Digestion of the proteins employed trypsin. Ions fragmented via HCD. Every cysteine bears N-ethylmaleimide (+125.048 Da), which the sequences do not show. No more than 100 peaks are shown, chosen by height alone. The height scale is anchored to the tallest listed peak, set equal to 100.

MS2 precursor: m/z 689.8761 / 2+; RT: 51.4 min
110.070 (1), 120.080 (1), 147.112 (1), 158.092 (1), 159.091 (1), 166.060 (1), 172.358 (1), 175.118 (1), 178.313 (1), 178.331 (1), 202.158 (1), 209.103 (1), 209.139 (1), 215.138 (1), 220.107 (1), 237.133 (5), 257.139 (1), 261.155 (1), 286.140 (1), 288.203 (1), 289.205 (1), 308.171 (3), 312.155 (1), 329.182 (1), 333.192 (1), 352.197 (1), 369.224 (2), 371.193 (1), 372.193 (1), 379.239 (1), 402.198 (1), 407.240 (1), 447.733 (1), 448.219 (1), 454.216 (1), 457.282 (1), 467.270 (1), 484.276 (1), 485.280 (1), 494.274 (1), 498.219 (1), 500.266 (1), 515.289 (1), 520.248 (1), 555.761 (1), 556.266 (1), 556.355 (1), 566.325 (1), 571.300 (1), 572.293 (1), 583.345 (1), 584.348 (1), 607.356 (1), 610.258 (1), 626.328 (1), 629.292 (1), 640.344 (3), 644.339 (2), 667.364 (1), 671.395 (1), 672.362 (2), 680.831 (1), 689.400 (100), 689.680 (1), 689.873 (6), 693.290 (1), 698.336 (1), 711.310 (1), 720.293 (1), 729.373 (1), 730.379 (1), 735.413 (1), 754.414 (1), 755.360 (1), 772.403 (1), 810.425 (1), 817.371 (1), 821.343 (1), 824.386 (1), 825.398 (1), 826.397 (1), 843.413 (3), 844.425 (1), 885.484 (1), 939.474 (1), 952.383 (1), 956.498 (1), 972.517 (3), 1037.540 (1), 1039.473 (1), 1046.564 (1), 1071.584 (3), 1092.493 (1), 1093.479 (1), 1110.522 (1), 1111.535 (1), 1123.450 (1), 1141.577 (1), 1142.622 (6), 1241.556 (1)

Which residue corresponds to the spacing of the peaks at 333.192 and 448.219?
The gap is 115.027, which matches aspartate (D), residue mass 115.027.

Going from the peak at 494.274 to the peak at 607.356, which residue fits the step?
Peak-to-peak difference 113.082; matches leucine or isoleucine (L/I), residue mass 113.084.

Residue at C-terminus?
Lysine, i.e. K.

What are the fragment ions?
y1	147.112
y2	333.192
y3	448.219
y5	644.339
y6	772.403
y7	885.484
y8	972.517
y9	1071.584
y10	1142.622
y11 2+	640.344
b2	237.133
b3	308.171
b4	407.240
b5	494.274
b6	607.356
b7	735.413
b10	1046.564
y5-H2O	626.328
a2	209.139
p 2+	689.873
int. HA	209.103
int. PVD	312.155
int. SIQ	329.182
Imm-H	110.070
Imm-W	159.091

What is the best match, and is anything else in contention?
VHAVSIQPVDWK (prob. 0.99)